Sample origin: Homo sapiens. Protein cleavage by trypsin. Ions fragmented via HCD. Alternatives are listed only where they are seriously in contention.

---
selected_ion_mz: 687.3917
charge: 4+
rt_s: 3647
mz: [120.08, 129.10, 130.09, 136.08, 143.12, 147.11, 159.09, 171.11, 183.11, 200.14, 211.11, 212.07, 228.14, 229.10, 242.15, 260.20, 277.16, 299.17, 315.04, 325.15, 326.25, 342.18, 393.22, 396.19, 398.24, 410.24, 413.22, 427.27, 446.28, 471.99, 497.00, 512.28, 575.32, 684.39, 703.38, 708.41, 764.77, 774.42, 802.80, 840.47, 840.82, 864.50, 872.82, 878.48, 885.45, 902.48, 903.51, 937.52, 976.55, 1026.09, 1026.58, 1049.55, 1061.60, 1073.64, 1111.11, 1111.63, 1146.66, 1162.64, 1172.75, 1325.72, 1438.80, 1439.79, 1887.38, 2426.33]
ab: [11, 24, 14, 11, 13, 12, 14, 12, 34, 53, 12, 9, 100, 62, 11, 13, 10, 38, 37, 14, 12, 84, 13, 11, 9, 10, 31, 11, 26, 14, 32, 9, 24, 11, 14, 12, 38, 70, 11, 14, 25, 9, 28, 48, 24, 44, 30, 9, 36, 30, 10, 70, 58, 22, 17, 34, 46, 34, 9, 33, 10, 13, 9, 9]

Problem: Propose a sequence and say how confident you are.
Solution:
  INNIAVAVGKEAKLYLFQAQEWLK | 99%

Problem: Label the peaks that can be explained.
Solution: immonium F = 120.08; y1-H2O = 129.10; y1-NH3 = 130.09; immonium Y = 136.08; int. AV-CO = 143.12; y1 = 147.11; immonium W = 159.09; int. AV = 171.11; a2 = 200.14; b2-NH3 = 211.11; b2 = 228.14; int. NN = 229.10; int. AVA = 242.15; y2 = 260.20; int. LY = 277.16; int. NIA = 299.17; b3-NH3 = 325.15; b3 = 342.18; int. NIAV = 398.24; int. NNIA = 413.22; y3 = 446.28; y4 = 575.32; y17+++ = 684.39; y5 = 703.38; y20+++ = 764.77; y6 = 774.42; y22+++ = 840.47; y23+++ = 878.48; y7-NH3 = 885.45; y7 = 902.48; y16++ = 976.55; y17++ = 1026.09; y8 = 1049.55; y18++ = 1061.60; y20++ = 1146.66; y9 = 1162.64; y10 = 1325.72; y11 = 1438.80

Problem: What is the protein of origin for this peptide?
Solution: Integral membrane protein GPR180 (GPR180, Q86V85), residues 58 to 81.